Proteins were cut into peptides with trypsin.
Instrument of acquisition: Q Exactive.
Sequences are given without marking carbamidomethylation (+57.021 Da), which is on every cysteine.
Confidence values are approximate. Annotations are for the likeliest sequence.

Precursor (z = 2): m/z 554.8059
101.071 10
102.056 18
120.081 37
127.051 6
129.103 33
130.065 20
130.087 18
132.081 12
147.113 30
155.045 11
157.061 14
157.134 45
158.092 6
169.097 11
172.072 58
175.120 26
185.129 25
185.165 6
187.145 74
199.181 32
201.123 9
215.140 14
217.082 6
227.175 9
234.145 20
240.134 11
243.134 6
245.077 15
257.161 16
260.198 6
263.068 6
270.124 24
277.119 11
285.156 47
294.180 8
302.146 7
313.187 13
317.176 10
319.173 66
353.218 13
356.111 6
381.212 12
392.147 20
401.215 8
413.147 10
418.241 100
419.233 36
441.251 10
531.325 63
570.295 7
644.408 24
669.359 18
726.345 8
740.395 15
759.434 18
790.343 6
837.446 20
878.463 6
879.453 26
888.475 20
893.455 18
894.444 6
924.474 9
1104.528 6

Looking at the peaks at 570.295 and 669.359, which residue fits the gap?
Measured gap 99.064 versus residue mass 99.068: a match to valine (V).

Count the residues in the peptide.
The peptide has 10 residues.

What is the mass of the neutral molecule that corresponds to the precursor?
The neutral mass is 1107.597 Da, from (m/z − 1.00728) × 2.

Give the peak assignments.
147.113 [y1], 294.180 [y2], 441.251 [y3], 570.295 [y4], 669.359 [y5], 740.395 [y6], 837.446 [y7], 419.233 [y7²⁺], 924.474 [y8], 185.129 [b2], 129.103 [y1-H2O], 130.087 [y1-NH3], 157.134 [a2], 102.056 [E immonium], 120.081 [F immonium]

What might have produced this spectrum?
ALSPAVEFFK 99%
Further peaks fit a co-eluting peptide: GNIIASSEEDLIVGSR, 3+, precursor 553.96. Ions: 172.072 [b2], 175.120 [y1], 285.156 [b3], 319.173 [y3], 418.241 [y4], 531.325 [y5], 644.408 [y6], 759.434 [y7], 888.475 [y8]